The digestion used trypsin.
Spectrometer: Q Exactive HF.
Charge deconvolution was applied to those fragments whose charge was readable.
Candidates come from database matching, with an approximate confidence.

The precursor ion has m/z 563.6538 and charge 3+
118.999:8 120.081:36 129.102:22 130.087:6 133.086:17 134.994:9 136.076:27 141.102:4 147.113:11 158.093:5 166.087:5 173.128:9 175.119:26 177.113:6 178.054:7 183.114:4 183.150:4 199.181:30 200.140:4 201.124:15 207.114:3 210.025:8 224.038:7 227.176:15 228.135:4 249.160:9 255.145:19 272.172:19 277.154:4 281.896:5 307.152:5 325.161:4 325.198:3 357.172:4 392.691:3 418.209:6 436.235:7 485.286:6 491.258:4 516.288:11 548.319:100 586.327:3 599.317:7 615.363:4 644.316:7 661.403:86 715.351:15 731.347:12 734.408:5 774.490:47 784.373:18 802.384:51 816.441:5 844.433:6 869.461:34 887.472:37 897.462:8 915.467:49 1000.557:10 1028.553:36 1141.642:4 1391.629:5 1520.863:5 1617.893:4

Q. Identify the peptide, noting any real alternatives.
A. APFRQDSILIIYPR
Reliability: almost certain

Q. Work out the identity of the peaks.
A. 548.319 = y4; 661.403 = y5; 802.384 = b7; 915.467 = b8; 774.490 = y6; 887.472 = a8; 120.081 = F immonium; 1028.553 = b9; 199.181 = int(IL-28); 136.076 = Y immonium; 175.119 = y1; 272.172 = y2; 255.145 = y2-17; 784.373 = b7-18; 715.351 = b6; 227.176 = int(IL); 201.124 = int(SI); 731.347 = int(PFRQDS); 1000.557 = a9; 249.160 = int(IY-28); 173.128 = int(SI-28); 897.462 = b8-18; 644.316 = int(PFRQD); 418.209 = y3-17; 1520.863 = y12; 158.093 = y1-17; 277.154 = int(IY); 183.114 = int(SI-18); 1141.642 = b10; 141.102 = a2; 392.691 = b7-18(2+)